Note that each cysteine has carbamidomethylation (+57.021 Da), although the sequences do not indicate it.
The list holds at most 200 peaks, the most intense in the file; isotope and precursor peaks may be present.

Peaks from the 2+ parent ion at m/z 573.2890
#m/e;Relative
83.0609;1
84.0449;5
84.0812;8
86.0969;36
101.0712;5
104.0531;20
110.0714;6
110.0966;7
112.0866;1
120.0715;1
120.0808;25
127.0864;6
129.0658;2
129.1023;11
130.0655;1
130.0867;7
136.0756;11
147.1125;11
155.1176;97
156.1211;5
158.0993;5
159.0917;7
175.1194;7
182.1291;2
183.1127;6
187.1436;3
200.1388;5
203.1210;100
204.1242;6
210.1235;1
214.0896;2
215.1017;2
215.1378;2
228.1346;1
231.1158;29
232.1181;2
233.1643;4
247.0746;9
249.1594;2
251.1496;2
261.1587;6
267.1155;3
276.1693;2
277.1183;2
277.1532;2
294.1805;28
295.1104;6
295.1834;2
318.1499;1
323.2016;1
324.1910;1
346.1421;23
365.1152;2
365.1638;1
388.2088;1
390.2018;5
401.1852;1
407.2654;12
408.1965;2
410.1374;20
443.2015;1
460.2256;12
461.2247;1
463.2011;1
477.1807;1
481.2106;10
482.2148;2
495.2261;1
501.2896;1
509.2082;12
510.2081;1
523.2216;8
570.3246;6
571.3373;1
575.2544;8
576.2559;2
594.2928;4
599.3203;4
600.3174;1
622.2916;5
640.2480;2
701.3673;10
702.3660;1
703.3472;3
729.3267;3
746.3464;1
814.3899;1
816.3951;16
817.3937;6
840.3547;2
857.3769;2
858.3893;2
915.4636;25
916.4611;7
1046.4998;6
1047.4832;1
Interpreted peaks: 84.08 imm(K-NH3), 86.10 imm(L/I), 104.05 imm(M), 120.08 imm(F), 129.10 y1-H2O, 130.09 y1-NH3, 136.08 imm(Y), 147.11 y1, 203.12 a2, 204.12 a2 iso1, 215.10 internal-VD, 231.12 b2, 232.12 b2 iso1, 233.16 internal-IF-CO, 247.07 internal-DM, 261.16 internal-IF, 267.12 internal-MY-CO, 276.17 y2-H2O, 277.15 y2-NH3, 294.18 y2, 295.11 internal-MY, 295.18 y2 iso1, 346.14 internal-MVD, 407.27 y3, 408.20 internal-MYI, 410.14 internal-DMY, 477.18 internal-MVDM, 509.21 internal-VDMY, 510.21 internal-VDMY iso1, 523.22 internal-DMYI, 570.32 y4, 701.37 y5, 702.37 y5 iso1, 816.40 y6, 817.39 y6 iso1, 915.46 y7, 916.46 y7 iso1, 1046.50 y8
Sequences that fit:
- VMVDMYIFK (99%)
PTMs: none
Mass error: -2.3 ppm
Share of listed intensity explained: 64%
Bonds covered: 8 of 8
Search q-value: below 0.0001
Precursor neutral mass: 1144.563 Da
Residues whose order the peaks leave open: none

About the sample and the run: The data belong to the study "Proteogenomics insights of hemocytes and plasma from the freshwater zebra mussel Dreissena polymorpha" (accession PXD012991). Sample source (organism): Dreissena polymorpha. Peptides were produced with trypsin as the protease. Mass spectrometer: Q Exactive.